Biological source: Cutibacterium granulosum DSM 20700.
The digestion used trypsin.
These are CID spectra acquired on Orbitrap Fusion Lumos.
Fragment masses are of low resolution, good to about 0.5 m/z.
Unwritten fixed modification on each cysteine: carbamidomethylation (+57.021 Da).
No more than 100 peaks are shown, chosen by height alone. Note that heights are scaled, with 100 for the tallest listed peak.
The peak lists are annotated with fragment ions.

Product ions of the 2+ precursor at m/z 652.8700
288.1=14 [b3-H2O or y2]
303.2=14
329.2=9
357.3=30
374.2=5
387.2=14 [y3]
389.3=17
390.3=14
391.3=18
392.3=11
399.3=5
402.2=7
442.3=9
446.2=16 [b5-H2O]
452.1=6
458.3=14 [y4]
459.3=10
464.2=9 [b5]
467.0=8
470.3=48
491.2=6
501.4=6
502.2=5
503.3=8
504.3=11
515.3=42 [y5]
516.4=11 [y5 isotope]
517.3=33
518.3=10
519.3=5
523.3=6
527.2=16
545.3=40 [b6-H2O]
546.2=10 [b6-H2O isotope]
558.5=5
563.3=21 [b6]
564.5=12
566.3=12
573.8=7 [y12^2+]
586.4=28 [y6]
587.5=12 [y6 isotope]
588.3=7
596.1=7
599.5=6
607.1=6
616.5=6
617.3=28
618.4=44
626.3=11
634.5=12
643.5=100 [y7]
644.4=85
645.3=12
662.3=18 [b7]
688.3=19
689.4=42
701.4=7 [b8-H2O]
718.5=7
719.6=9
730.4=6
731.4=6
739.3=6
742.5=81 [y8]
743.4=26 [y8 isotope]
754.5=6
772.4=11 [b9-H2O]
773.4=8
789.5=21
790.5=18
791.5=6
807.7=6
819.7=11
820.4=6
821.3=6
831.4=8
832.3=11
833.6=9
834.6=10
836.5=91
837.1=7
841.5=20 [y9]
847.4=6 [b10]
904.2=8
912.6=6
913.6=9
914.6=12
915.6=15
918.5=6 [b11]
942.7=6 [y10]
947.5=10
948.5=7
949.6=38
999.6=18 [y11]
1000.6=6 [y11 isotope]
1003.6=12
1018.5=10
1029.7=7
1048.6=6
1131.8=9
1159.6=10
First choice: TGFGTVVGAGAVLR - secure, 99%
Mods: none
Formula: C58H97N17O17
Calculated monoisotopic mass: 1303.7248 Da
Explained intensity: 34%
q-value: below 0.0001
Order not fixed by the main ion series: T1-G2, V12-R14